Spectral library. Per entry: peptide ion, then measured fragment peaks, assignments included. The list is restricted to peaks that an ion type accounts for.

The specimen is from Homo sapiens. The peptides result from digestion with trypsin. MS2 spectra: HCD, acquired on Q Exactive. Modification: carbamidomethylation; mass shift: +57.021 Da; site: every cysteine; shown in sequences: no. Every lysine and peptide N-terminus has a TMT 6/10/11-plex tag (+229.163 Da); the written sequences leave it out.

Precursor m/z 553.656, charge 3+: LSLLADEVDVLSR
158.092; 9 [y1-17]
159.076; 2 [AD-28 internal]
175.119; 21 [y1]
183.113; 2 [SL-18 internal]
187.071; 9 [AD internal]
187.108; 9 [VD-28 internal]
201.123; 8 [SL internal]
215.103; 15 [VD internal]
217.082; 9 [DE-28 internal]
230.170; 21 [cleaved tag]
245.077; 20 [DE internal]
245.124; 15 [y2-17]
262.151; 15 [y2]
300.155; 2 [LAD internal]
314.171; 4 [VDV internal]
315.260; 7 [a1]
316.113; 2 [ADE internal]
326.134; 4 [DEV-18 internal]
343.254; 21 [b1]
344.144; 1 [DEV internal]
357.224; 1 [y3-18]
358.209; 10 [y3-17]
375.235; 20 [y3]
402.291; 5 [a2]
412.275; 7 [b2-18]
430.286; 56 [b2]
456.293; 2 [y4-18]
474.303; 52 [y4]
515.375; 23 [a3]
525.360; 10 [b3-18]
543.370; 100 [b3]
589.331; 74 [y5]
628.460; 8 [a4]
656.454; 68 [b4]
688.399; 27 [y6]
727.490; 18 [b5]
799.428; 8 [y7-18]
817.444; 14 [y7]
842.518; 45 [b6]
932.468; 12 [y8]
943.569; 1 [a7]
971.562; 15 [b7]
1003.502; 8 [y9]
Confidence: 99%

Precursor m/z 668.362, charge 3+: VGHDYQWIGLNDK
136.076; 17 [immonium Y]
159.092; 51 [immonium W]
230.170; 61 [cleaved tag]
262.163; 26 [b3^2]
292.129; 6 [YQ internal]
301.244; 7 [a1]
310.673; 4 [b4-18^2]
319.677; 100 [b4^2]
329.240; 10 [b1]
376.276; 74 [y1]
386.260; 21 [b2]
401.208; 33 [b5^2]
456.232; 4 [b6-18^2]
465.238; 61 [b6^2]
491.303; 22 [y2]
495.325; 10 [a3]
523.318; 14 [b3]
549.769; 2 [b7-17^2]
558.277; 8 [b7^2]
588.320; 5 [y3-17]
605.346; 34 [y3]
638.346; 69 [b4]
643.326; 2 [b9^2]
718.433; 12 [y4]
758.427; 6 [y5-17]
773.413; 7 [a5]
775.451; 76 [y5]
801.410; 31 [b5]
888.533; 21 [y6]
901.472; 11 [a6]
929.468; 40 [b6]
1074.617; 5 [y7]
1087.547; 2 [a7]
1115.547; 5 [b7]
Confidence: 99%